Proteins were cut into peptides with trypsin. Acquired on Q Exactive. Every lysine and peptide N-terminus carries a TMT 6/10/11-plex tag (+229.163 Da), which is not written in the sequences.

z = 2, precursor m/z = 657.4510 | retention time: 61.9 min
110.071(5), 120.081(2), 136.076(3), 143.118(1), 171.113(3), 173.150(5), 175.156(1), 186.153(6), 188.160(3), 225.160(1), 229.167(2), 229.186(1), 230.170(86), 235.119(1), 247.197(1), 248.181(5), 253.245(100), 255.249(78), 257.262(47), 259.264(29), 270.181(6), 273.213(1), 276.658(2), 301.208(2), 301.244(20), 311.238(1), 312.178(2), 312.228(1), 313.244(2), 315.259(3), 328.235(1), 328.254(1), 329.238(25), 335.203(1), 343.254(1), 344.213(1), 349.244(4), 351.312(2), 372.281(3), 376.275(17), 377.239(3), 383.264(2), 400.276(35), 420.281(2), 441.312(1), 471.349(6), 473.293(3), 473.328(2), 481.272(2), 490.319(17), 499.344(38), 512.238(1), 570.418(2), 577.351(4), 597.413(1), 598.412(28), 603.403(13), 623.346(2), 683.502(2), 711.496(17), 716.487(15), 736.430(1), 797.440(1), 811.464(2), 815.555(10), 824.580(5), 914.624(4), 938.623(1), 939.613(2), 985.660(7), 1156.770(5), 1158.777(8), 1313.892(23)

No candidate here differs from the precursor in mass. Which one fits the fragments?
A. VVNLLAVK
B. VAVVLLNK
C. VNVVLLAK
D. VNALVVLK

Answer: B
The number of matched b and y ions is 4 for A, 14 for B, 4 for C and 4 for D.

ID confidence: 99%
What each peak is: 230.170 [cleaved tag]; 270.181 [int. AVV]; 301.244 [a1]; 312.228 [int. VVL]; 329.238 [b1]; 372.281 [a2]; 376.275 [y1]; 383.264 [int. AVVL]; 400.276 [b2]; 471.349 [a3]; 473.293 [y2-NH3]; 490.319 [y2]; 499.344 [b3]; 570.418 [a4]; 598.412 [b4]; 603.403 [y3]; 683.502 [a5]; 711.496 [b5]; 716.487 [y4]; 815.555 [y5]; 824.580 [b6]; 914.624 [y6]; 938.623 [b7]; 985.660 [y7]; 1313.892 [precursor]